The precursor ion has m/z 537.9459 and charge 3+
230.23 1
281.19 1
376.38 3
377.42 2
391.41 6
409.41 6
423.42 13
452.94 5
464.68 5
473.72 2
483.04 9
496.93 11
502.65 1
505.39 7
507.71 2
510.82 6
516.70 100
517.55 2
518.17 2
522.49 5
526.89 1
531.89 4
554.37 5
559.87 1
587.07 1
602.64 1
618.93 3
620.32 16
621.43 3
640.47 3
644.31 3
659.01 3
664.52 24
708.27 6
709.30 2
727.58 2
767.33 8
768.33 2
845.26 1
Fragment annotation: y3 = 620.32, b5²⁺ = 423.42, b6²⁺ = 496.93, y4 = 767.33, y2 = 505.39, b4 = 708.27, y5²⁺ = 452.94, b7²⁺ = 554.37, y1 = 376.38, b8²⁺ = 618.93, y3 M+1 = 621.43, y4 M+1 = 768.33, b4 M+1 = 709.30
Candidates, best first:
1) [TMT6plex]-SFPM[Oxidation]HFDEK[TMT6plex] | 99%
Chemical formula: C68[13C]8H112N14[15N]2O20S | Calculated monoisotopic mass: 1610.8169 Da | Protein's organism: Homo sapiens | Observed mass: 1610.816 Da | Order not fixed by the main ion series: S1-M4

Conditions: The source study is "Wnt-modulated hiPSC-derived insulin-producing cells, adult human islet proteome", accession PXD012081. The sample was prepared from Homo sapiens. Experimental condition: run type: fraction series; material: hiPSC-derived pancreatic endocrine cells and adult pancreatic islets (mixed in TMT pool); extract: basic pH reversed-phase peptide fraction. Cleavage enzyme: trypsin. MS/MS on Orbitrap Fusion, fragmentation by CID. Fragment tolerance: 0.5 m/z.